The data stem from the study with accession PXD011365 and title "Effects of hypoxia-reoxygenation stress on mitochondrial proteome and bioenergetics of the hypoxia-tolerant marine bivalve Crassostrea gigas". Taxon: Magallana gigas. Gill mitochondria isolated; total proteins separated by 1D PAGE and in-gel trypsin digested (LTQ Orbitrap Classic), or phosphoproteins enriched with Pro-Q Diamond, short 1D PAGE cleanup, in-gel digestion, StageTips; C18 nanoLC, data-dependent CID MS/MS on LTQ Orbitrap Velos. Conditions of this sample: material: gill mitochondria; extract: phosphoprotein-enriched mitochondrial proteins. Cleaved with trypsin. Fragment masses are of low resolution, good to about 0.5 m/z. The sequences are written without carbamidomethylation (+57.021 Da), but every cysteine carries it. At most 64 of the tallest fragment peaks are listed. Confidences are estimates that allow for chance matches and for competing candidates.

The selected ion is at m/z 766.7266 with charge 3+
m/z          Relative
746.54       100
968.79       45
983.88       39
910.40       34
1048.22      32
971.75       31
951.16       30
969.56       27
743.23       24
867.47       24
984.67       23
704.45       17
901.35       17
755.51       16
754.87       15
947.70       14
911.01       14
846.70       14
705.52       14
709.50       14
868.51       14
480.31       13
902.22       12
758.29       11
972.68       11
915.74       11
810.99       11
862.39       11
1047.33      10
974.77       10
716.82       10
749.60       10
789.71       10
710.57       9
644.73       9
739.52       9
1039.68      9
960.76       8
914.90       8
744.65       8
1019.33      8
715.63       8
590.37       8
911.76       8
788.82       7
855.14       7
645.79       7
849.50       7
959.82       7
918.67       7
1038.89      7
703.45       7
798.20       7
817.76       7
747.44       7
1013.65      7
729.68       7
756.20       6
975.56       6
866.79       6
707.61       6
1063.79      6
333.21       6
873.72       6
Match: GFGAFPALEVLDLTYNNLSEK - probable
Molecular formula: C106H160N24O33; Calculated monoisotopic mass: 2297.1580 Da; Precursor error: +0.0 ppm; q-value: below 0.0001; Precursor neutral mass: 2297.158 Da; Order taken from the database: G1-G3, P6-T14, N17-K21
Peak labels: 333.21: b4, 480.31: b5, 590.37: y5, 704.45: y6, 707.61: b14-H2O++, 716.82: b14++, 798.20: b15++, 849.50: y7-H2O, 855.14: b16++, 867.47: y7, 868.51: y7 iso1, 910.40: y16++, 968.79: b18++ or y8, 983.88: y17++, 1019.33: y18++